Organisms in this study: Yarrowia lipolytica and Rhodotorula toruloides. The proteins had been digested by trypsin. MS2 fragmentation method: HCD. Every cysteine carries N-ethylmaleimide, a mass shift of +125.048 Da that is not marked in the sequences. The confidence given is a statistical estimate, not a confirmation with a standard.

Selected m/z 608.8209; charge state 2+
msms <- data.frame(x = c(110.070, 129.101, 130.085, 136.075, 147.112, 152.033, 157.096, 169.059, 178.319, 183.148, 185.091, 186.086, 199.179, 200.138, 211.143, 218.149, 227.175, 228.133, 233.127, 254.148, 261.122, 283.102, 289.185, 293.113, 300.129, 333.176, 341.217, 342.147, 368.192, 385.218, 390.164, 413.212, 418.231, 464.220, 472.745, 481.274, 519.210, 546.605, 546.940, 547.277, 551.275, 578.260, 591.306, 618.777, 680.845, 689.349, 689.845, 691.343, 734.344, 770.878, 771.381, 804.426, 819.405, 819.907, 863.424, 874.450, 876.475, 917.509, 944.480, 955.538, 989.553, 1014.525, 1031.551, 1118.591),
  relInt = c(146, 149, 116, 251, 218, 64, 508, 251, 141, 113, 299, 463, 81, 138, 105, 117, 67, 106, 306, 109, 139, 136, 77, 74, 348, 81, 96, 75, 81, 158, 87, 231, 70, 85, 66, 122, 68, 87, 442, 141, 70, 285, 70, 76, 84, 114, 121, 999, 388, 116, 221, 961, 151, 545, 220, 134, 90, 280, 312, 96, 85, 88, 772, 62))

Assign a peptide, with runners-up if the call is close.
GQNLILNMADK, 98%

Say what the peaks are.
y1-H2O at 129.101, y1-NH3 at 130.085, y1 at 147.112, b2-NH3 at 169.059, b2 at 186.086, internal LI-CO at 199.179, internal NL-CO at 200.138, internal LI at 227.175, internal NL at 228.133, b3-NH3 at 283.102, b3 at 300.129, y3 at 333.176, internal NLI at 341.217, a4 at 385.218, b4 at 413.212, y4 at 464.220, y5 at 578.260, y6 at 691.343, y7 at 804.426, y8 at 917.509, y9-NH3 at 1014.525, y9 at 1031.551

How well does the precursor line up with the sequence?
The error is -0.7 ppm, given a calculated m/z of 608.8214.

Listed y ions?
y1, y3, y4, y5, y6, y7, y8 and y9.

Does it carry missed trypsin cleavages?
None present.

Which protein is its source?
6-phosphogluconate dehydrogenase, decarboxylating (AAT19DRAFT_15167, A0A2T0A6H7, Rhodotorula toruloides), residues 17 to 27 (other genes whose proteins hold it: 3).